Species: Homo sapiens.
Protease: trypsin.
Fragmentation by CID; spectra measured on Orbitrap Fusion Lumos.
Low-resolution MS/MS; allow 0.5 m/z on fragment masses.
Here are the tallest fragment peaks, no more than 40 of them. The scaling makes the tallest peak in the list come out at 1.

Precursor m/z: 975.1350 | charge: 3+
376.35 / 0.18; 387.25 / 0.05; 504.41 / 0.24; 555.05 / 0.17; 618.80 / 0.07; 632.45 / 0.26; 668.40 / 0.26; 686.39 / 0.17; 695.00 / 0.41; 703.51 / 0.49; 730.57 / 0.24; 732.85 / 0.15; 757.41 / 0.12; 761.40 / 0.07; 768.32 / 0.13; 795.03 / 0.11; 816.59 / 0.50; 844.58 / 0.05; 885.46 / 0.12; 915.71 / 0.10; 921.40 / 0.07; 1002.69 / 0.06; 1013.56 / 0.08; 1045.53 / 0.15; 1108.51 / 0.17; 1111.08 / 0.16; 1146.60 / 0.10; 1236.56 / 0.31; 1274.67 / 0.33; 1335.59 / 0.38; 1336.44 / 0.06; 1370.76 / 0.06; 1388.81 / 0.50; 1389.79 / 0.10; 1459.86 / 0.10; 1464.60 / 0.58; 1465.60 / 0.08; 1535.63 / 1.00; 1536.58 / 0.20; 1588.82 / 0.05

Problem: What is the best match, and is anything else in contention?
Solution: [TMT6plex]-DDGEDSEMQVEAPSDSSVIAQQK[TMT6plex]
ID confidence: high

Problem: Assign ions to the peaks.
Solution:
376.35	y(1)+
504.41	y(2)+
632.45	y(3)+
703.51	y(4)+
816.59	y(5)+
915.71	y(6)+
1002.69	y(7)+
1388.81	y(11)+
695.00	y(11)++
1459.86	y(12)+
730.57	y(12)++
1588.82	y(13)+
795.03	y(13)++
844.58	y(14)++
761.40	b(5)+
1108.51	b(8)+
555.05	b(8)++
1236.56	b(9)+
618.80	b(9)++
1335.59	b(10)+
668.40	b(10)++
1464.60	b(11)+
732.85	b(11)++
1535.63	b(12)+
768.32	b(12)++
1111.08	b(19)++
1146.60	b(20)++
1274.67	b(22)++
1370.76	y(11)-H2O+
1045.53	b(18)-H2O++
1336.44	b(10)+ iso1
1389.79	y(11)+ iso1
1465.60	b(11)+ iso1
1536.58	b(12)+ iso1

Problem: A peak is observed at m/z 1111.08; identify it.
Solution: The m/z 1111.08 peak is b(19)++, meaning the first 19 residues (DDGEDSEMQVEAPSDSSVI), charge 2+.